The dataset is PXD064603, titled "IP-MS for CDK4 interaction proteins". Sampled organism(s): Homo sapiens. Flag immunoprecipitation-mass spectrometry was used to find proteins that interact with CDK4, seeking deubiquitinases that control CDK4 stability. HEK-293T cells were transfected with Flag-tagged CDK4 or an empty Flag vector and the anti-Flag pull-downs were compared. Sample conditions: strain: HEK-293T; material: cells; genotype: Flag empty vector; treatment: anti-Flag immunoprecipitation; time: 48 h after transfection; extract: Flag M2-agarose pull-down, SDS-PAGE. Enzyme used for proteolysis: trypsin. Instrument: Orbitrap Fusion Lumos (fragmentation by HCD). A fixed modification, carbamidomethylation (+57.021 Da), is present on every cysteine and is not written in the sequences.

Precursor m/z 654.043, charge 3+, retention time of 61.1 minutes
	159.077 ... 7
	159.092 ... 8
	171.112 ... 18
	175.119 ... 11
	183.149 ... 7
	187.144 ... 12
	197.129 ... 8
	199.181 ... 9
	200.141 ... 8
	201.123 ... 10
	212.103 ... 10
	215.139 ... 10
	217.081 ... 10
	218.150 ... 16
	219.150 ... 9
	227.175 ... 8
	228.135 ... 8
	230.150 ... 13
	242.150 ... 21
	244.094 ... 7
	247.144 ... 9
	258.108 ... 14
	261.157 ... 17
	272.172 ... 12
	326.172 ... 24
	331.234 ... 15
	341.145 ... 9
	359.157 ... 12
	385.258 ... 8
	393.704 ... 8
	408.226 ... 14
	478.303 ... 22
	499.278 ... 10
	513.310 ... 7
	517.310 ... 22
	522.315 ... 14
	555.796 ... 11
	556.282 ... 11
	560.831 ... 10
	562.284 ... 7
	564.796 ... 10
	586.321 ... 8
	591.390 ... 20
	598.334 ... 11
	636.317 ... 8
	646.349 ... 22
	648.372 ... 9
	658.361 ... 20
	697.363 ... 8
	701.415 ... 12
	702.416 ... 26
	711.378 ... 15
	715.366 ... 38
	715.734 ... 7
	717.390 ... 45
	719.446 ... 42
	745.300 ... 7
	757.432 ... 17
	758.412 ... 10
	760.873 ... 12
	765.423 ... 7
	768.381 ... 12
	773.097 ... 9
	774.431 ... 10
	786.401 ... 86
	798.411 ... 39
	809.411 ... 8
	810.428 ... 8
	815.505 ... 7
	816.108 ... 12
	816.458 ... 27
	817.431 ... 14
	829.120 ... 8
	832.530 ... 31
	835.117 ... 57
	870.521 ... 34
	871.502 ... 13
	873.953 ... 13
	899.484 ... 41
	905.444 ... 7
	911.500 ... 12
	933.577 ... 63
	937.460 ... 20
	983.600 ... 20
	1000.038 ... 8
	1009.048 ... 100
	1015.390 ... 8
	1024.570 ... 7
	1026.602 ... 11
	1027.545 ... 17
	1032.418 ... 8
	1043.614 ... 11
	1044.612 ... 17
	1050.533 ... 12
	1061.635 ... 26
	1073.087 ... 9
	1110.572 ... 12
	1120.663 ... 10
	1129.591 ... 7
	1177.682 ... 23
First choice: KEQLSEALQTIQLFLAK
Chance of being right: 0.99
Modified residues: none | Calculated monoisotopic mass: 1959.1041 Da | Matched intensity: 35% | Neutral mass: 1959.107 Da | Residues the ladder does not order: K1-S5, A16-K17
Peaks accounted for:
- 218.150: y2
- 331.234: y3
- 478.303: y4
- 591.390: y5
- 719.446: y6
- 832.530: y7
- 933.577: y8
- 1061.635: y9
- 586.321: b5
- 715.366: b6
- 786.401: b7
- 393.704: b7(2+)
- 899.484: b8
- 1027.545: b9
- 564.796: b10(2+)
- 200.141: y2-H2O
- 201.123: y2-NH3
- 702.416: y6-NH3
- 815.505: y7-NH3
- 1044.612: y9-NH3
- 522.315: y9-H2O(2+)
- 1110.572: b10-H2O
- 555.796: b10-H2O(2+)
- 556.282: b10-NH3(2+)
- 230.150: a2
- 648.372: precursor-NH3(3+)